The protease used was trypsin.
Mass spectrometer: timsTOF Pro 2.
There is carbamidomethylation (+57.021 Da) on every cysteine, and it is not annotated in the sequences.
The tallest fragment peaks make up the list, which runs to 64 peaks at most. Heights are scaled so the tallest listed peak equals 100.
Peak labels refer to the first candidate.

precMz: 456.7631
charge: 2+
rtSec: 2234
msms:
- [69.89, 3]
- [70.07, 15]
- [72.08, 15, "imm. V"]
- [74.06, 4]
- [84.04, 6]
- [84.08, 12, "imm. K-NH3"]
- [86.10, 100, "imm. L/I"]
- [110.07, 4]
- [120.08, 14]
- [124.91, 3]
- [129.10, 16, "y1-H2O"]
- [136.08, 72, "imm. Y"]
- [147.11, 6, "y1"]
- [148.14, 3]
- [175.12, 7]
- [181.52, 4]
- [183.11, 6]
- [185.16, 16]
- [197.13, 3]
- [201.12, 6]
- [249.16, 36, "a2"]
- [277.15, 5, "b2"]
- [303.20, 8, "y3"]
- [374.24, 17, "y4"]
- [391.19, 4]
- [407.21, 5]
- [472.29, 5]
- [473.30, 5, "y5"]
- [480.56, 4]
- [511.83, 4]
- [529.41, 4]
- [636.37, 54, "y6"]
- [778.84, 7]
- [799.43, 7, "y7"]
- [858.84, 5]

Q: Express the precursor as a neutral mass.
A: 911.512 Da = 2 × (m/z − 1.00728).

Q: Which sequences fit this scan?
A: {"LYYVAGVK": "99%"}

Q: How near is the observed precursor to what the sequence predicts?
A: The deviation from the calculated m/z of 456.7631 is 0.0 ppm.

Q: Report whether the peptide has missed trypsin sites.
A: No missed sites.

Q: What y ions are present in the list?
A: y1, y3, y4, y5, y6 and y7.